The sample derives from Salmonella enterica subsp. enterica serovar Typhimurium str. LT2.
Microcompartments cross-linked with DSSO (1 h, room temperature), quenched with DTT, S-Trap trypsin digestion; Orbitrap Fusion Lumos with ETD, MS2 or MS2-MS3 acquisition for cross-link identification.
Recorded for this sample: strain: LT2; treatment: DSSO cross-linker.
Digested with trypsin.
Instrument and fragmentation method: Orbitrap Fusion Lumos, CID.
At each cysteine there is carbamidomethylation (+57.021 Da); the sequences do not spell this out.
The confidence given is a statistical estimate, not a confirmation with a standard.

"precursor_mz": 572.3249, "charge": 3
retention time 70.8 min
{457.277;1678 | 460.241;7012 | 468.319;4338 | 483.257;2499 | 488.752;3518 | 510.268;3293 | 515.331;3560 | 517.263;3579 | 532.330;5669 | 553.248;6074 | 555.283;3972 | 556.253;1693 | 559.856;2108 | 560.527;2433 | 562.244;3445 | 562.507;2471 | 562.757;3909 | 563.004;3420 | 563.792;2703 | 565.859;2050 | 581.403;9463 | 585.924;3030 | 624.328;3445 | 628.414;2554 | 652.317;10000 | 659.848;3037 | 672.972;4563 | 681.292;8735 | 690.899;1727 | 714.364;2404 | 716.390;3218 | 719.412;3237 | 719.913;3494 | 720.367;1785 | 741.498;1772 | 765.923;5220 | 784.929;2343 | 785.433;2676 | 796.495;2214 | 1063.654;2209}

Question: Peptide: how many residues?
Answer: 18 residues long.

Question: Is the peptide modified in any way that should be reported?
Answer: No reportable modification.

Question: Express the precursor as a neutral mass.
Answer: Evaluating 3 × (m/z − 1.00728) gives 1713.953 Da.

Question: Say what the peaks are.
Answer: 553.248 = y(5), 652.317 = y(6) +V, 460.241 = y(9)++ +PGI, 488.752 = y(10)++ +G, 517.263 = y(11)++ +G, 624.328 = y(13)++ +IT, 659.848 = y(14)++ +A, 716.390 = y(15)++ +L, 765.923 = y(16)++ +V, 468.319 = b(5), 581.403 = b(6) +I, 796.495 = b(9) +TGG, 1063.654 = b(12) +PGI

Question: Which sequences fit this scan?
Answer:
* IAVLAITGGPGIVSMGMK 85%
* another sequence or form 15%

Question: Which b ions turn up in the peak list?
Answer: b5, b6, b9 and b12.

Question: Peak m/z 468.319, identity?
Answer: mz=468.319; ion=b(5); description=the first 5 residues (IAVLA), charge 1+

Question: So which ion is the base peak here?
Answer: That's y(6) at m/z 652.317, in other words the last 6 residues (VSMGMK), charge 1+.

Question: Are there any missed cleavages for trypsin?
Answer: No missed cleavages.